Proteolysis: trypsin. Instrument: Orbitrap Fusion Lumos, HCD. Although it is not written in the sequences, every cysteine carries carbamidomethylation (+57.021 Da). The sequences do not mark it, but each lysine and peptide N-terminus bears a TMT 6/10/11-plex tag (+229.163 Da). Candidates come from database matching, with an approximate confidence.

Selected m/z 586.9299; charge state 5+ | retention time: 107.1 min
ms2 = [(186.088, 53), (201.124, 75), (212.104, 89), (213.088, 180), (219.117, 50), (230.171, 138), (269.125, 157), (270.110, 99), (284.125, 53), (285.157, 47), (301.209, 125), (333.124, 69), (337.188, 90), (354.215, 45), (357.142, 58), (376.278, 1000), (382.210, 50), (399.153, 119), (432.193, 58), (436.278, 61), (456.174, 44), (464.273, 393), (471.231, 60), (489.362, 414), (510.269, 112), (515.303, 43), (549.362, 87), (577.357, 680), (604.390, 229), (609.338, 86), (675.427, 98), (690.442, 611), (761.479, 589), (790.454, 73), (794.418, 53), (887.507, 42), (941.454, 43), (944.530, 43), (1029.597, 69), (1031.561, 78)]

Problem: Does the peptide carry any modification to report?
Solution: Yes, this peptide carries oxidation on M14.

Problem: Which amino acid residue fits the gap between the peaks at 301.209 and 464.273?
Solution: Gap: 163.064 | Match: tyrosine (Y) | Residue mass: 163.063

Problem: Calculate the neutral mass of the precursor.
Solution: First m/z − 1.00728, then × 5: 2929.613 Da.

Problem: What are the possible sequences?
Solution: AYILAPNGLQVGQM(ox)VVSGPDADIK (confidence 99%)

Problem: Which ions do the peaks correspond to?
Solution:
y1	376.28
y2	489.36
y3	604.39
y4	675.43
y5	790.45
y6	887.51
y7	944.53
y8	1031.56
b1	301.21
b2	464.27
b3	577.36
b4	690.44
b5	761.48
b8	1029.60
a2	436.28
a3	549.36
GQ internal	186.09
PN internal	212.10
PD internal	213.09
PNG internal	269.13
GPD internal	270.11
PDA internal	284.13
NGL internal	285.16
GQM(ox) internal	333.12
SGPD internal	357.14
PNGL internal	382.21
PDAD internal	399.15
VGQM(ox) internal	432.19
PNGLQ internal	510.27
PNGLQV internal	609.34
intact tag	230.17

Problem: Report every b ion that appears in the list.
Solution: b1, b2, b3, b4, b5 and b8.

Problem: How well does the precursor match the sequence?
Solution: Error in ppm: +4.9 (calculated m/z 586.9271).